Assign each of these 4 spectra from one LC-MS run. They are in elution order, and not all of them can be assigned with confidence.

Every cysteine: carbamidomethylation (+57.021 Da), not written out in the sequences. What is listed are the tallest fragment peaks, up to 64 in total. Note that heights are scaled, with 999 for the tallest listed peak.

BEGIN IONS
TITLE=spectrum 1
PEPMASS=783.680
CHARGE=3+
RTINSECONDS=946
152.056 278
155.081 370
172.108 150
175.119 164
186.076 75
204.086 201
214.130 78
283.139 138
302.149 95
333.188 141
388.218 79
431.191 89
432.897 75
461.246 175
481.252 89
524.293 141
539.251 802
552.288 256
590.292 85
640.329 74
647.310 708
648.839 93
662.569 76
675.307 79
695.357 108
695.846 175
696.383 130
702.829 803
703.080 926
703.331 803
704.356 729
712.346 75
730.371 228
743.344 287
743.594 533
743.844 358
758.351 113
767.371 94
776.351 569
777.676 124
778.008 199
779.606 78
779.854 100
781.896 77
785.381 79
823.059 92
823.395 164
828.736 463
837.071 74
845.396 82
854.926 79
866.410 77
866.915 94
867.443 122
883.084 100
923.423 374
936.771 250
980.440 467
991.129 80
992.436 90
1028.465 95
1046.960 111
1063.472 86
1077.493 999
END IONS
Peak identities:
mz,ion
388.218,y4
730.371,y8
845.396,y9 +D
992.436,y10 +M[+15.9949]
1063.472,y11 +A
1046.960,y26^2
777.676,p-18^3
778.008,p-17^3
Candidate: QQPPHGGGGGGGGGGGAAM[+15.9949]DPASSGPSK (60%); other (40%)

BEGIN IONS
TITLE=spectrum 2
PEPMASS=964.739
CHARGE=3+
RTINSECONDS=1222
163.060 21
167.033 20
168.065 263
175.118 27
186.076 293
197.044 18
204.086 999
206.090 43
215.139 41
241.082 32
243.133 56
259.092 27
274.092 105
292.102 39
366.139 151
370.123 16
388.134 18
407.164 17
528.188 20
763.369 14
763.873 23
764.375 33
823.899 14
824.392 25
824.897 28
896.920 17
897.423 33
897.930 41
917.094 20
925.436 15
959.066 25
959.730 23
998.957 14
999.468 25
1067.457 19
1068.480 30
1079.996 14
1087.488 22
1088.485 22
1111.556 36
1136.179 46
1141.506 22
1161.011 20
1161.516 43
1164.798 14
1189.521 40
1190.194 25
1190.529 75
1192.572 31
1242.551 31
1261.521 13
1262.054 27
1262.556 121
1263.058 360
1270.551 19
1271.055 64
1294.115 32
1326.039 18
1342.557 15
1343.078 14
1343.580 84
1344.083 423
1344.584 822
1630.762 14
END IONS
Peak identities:
mz,ion
1067.457,y19^2
243.133,b2 +IE
215.139,a2
959.066,p-17^3
Candidate: IEEEEEEENGDSVVQNNNTSQM[+15.9949]SHK (60%); other (40%)

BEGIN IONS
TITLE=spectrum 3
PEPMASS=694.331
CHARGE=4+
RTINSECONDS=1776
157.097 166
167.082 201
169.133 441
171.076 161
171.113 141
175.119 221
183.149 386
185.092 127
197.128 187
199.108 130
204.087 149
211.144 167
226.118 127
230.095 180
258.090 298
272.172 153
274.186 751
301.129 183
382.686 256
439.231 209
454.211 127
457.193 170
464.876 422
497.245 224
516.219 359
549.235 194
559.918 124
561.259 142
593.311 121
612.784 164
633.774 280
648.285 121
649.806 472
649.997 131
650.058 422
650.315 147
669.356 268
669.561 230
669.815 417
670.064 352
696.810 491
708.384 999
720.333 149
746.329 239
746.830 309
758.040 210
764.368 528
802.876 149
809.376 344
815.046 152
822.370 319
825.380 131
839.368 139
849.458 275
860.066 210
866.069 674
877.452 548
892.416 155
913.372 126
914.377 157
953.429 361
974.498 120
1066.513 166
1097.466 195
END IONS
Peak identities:
mz,ion
175.119,y1 +R
274.186,y2 +V
561.259,y5 +GDD
825.380,y7 +YT
953.429,y9 +GA
1066.513,y10 +L
822.370,y21^3
860.066,y22^3 +I
892.416,y23^3 +P
669.561,y23^4
197.128,b2 +VP
169.133,a2
669.815,y23^4 isotope
670.064,y23^4 2nd isotope
Candidate: VPIMENHICDAKYHLGAYTGDDVR (90%)
Mods: only the fixed ones
Calculated monoisotopic mass: 2773.2952 Da
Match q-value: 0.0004

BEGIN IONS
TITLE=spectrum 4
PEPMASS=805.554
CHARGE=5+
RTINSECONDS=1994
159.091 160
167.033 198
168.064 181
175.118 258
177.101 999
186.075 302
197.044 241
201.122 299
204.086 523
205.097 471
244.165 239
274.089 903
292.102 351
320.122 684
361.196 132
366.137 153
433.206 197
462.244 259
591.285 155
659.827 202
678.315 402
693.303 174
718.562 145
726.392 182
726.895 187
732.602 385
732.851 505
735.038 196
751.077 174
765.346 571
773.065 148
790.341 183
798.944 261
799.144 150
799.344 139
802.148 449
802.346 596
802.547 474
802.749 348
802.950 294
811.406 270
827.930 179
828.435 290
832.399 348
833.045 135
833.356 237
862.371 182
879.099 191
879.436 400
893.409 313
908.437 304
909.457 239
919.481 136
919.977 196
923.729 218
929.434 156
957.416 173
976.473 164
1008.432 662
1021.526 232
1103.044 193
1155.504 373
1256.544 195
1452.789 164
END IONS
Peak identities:
mz,ion
175.118,y1 +R
361.196,y2 +W
462.244,y3 +T
591.285,y4 +E
678.315,y5 +S
765.346,y6 +S
893.409,y7 +Q
1008.432,y8 +D
1155.504,y9 +F
1256.544,y10 +T
802.148,p-17^5
159.091,imm. W
802.346,p-17^5 isotope
802.547,p-17^5 2nd isotope
802.749,p-17^5 3rd isotope
Candidate: M[+15.9949]TVSHLWFDNHIHTADTTEDQSGQTFDQSSETWR (85%); other (15%)
Mods: oxidation on M1
Calculated monoisotopic mass: 4022.7402 Da
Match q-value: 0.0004

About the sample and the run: The proteins underwent trypsin digestion. Dissociation method: HCD.